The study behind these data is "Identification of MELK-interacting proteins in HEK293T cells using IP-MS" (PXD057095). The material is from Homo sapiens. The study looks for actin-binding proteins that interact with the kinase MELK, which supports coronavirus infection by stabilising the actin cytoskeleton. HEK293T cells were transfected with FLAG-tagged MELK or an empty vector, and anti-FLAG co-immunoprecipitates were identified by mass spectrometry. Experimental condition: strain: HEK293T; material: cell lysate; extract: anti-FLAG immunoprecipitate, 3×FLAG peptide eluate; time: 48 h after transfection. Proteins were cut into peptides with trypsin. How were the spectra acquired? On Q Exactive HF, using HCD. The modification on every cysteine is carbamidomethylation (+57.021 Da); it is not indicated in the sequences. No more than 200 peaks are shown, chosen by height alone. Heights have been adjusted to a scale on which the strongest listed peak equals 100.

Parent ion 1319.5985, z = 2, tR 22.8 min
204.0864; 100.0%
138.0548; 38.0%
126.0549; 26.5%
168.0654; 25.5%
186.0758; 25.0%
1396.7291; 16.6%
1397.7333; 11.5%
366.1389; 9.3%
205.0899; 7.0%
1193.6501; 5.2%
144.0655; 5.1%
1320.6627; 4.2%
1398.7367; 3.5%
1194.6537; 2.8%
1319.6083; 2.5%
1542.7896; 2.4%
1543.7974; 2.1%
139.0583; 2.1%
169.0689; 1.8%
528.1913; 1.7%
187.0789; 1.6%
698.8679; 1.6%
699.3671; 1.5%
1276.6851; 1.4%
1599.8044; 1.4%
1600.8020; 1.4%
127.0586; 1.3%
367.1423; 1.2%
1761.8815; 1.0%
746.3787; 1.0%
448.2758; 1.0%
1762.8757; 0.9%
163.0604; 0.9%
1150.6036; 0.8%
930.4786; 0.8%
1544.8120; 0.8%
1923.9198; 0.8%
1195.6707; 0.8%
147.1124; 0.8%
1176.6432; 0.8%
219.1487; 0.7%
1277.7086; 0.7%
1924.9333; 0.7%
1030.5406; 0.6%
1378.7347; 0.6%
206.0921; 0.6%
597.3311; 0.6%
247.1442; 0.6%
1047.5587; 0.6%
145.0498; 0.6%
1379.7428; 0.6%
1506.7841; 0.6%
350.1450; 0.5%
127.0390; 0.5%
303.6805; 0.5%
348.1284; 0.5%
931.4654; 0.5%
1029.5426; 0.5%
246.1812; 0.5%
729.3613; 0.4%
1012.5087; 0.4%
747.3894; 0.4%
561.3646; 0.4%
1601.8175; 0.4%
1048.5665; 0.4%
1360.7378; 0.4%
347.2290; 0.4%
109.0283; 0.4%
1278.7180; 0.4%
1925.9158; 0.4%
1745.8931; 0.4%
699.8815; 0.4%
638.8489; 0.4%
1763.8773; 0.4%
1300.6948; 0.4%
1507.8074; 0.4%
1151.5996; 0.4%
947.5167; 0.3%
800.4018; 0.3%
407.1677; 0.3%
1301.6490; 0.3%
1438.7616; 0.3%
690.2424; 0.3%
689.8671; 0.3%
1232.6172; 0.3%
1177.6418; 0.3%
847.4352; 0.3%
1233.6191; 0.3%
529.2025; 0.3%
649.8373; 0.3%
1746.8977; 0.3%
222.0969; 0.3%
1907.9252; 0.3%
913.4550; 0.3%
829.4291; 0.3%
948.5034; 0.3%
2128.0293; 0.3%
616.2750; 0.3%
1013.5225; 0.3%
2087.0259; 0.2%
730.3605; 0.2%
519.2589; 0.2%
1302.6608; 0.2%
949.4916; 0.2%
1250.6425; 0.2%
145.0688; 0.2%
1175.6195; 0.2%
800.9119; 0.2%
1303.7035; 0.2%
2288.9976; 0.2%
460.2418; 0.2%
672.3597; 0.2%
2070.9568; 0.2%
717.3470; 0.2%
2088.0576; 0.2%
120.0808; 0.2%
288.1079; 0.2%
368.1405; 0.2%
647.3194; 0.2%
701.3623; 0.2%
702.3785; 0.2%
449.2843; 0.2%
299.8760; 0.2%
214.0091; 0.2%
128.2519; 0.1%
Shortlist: unknown